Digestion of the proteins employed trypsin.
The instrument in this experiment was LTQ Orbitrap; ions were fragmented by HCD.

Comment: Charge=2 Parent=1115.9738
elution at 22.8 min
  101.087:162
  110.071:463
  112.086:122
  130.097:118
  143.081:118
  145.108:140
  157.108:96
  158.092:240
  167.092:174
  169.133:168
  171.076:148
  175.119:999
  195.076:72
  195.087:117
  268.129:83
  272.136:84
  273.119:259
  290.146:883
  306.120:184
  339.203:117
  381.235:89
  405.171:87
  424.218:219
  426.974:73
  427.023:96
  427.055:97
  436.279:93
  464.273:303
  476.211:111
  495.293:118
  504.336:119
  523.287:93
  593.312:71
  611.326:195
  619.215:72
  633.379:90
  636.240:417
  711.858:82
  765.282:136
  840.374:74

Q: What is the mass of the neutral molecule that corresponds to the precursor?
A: The calculation (m/z − 1.00728) × 2 returns 2229.933 Da.

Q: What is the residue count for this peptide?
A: 17 residues in total.

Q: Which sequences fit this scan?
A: [+144.1021]-VHTEC[+57.0215]C[+57.0215]HGDLLEC[+57.0215]ADDR - confident

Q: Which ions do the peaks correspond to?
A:
mz,ion
110.07,imm H
112.09,imm R-NH3
145.11,whole tag
157.11,y1-H2O
158.09,y1-NH3
167.09,internal HG-CO
175.12,y1
195.09,internal HG
272.14,y2-H2O
273.12,y2-NH3
290.15,y2
381.24,b2
405.17,y3
464.27,b3-H2O
476.21,y4
593.31,b4-H2O
611.33,b4
619.22,y5-NH3
636.24,y5
765.28,y6

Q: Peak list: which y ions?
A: y1, y2, y3, y4, y5 and y6.